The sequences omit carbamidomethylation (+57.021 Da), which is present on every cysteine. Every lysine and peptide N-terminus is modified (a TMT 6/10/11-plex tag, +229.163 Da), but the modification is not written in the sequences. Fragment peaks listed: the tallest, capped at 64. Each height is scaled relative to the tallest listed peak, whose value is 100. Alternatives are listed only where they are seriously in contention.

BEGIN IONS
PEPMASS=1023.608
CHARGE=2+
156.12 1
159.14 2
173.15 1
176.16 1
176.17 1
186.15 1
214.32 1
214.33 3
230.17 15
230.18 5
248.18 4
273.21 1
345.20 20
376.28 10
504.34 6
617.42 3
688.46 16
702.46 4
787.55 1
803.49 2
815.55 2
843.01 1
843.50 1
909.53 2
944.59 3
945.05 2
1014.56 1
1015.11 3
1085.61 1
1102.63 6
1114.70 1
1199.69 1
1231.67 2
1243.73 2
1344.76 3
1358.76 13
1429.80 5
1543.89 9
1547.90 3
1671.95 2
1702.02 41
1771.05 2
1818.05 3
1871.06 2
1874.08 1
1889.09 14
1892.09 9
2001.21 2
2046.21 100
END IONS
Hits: {"N(+0.98)KLEGLEDALQK": 0.99}
PTMs: deamidation on N1
Formula: C82[13C]12H159N18[15N]3O28
Theoretical neutral mass: 2045.1977 Da
Matched intensity: 77%
Bonds covered: 10 of 11
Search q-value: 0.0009
Observed mass: 2045.201 Da
Residues the ladder does not order: G5-L6
Assigned peaks: {"y1 +K": 376.28, "y2 +Q": 504.34, "y3 +L": 617.42, "y4 +A": 688.46, "y5 +D": 803.49, "y8 +GLE": 1102.63, "y9 +E": 1231.67, "y10 +L": 1344.76, "y11 +K": 1702.02, "b1 +N(+0.98)": 345.20, "b2 +K": 702.46, "b3 +L": 815.55, "b4 +E": 944.59, "b6 +GL": 1114.70, "b7 +E": 1243.73, "b8 +D": 1358.76, "b9 +A": 1429.80, "y8-NH3": 1085.61, "a3": 787.55, "precursor-NH3++": 1015.11, "precursor": 2046.21, "cleaved tag": 230.17}

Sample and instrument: The origin of the sample is Homo sapiens. Conditions of this sample: material: esophageal biopsy; multiplexed: Barrett's esophagus, paired adjacent normal and non-Barrett's control biopsies. Enzyme used for proteolysis: trypsin. Instrument for these spectra: Q Exactive HF-X. The peak lists were processed by MaxQuant, which moves fragments of known charge to their 1+ m/z.